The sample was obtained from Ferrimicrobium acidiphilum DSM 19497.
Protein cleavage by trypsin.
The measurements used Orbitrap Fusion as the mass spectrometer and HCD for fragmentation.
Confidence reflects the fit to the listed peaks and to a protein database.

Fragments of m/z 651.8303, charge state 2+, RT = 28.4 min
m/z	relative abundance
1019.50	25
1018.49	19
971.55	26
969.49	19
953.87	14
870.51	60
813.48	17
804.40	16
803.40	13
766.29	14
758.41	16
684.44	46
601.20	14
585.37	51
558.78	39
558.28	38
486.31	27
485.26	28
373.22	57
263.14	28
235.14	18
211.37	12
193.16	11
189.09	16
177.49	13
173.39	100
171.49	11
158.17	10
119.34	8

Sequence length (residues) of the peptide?
It has 12 residues.

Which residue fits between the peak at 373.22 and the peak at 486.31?
Peak-to-peak difference 113.09; matches leucine or isoleucine (L/I), residue mass 113.08.

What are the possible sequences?
DTDTGEVVIPTR (99%)

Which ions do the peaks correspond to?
[(189.09, "a2+"), (373.22, "y3+"), (486.31, "y4+"), (585.37, "y5+"), (684.44, "y6+"), (813.48, "y7+"), (870.51, "y8+"), (971.55, "y9+")]

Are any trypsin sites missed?
There are none.

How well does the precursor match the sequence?
Calculated m/z: 651.8304; error: -0.2 ppm.

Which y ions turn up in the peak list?
y3, y4, y5, y6, y7, y8 and y9.

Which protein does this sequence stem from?
DNA polymerase III subunit beta (dnaN, A0A0D8FT37), residues 184 to 195.